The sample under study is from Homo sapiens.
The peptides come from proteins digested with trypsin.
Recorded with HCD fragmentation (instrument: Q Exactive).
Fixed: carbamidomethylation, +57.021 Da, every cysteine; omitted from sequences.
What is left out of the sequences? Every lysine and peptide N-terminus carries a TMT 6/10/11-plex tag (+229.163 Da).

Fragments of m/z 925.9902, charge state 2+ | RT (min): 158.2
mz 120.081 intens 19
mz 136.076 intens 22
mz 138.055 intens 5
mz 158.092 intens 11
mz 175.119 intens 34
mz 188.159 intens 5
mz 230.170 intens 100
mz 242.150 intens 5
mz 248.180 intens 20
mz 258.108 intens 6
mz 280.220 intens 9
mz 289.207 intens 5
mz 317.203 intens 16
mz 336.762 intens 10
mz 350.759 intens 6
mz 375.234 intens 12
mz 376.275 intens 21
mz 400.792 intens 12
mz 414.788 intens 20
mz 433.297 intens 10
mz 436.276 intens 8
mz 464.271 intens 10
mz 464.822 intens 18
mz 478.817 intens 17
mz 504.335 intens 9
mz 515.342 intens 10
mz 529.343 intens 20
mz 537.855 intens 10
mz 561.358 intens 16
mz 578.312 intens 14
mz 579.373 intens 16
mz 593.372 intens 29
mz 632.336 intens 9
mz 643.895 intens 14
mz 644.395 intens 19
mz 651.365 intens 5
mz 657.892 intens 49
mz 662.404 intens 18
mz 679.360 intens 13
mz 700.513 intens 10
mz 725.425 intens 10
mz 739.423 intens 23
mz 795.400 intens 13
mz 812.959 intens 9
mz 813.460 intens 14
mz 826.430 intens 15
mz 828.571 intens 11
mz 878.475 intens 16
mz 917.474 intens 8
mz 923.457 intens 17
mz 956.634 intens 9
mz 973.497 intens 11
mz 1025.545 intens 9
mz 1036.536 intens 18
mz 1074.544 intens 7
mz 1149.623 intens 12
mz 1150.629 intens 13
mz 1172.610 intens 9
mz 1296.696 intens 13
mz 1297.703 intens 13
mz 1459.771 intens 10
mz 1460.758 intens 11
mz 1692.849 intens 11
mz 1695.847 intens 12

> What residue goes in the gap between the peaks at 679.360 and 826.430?
The gap comes to 147.070. The residue that fits is phenylalanine (F), residue mass 147.068.

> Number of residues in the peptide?
13 amino acid residues.

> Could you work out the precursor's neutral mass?
1849.966 Da, found by subtracting 1.00728 from the m/z and multiplying the difference by 2.

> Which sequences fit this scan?
SFNTFFSETGAGK
Reliability: 99%

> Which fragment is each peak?
- y1, 376.275
- y2, 433.297
- y3, 504.335
- y4, 561.358
- y5, 662.404
- y7, 878.475
- y8, 1025.545
- y9, 1172.610
- b1, 317.203
- b2, 464.271
- b3, 578.312
- b4, 679.360
- b5, 826.430
- b6, 973.497
- y5-H2O, 644.395
- a1, 289.207
- a2, 436.276
- a4, 651.365
- parent-NH3++, 917.474
- imm. F, 120.081
- cleaved tag, 230.170

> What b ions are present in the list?
b1, b2, b3, b4, b5 and b6.

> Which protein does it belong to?
Tubulin alpha-1A chain (TUBA1A, Q71U36), residues 48 to 60; number of other genes with the same peptide: 4.

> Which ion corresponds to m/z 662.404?
The ion observed at m/z 662.404 is y5. It represents the last 5 residues (TGAGK), charge 1+.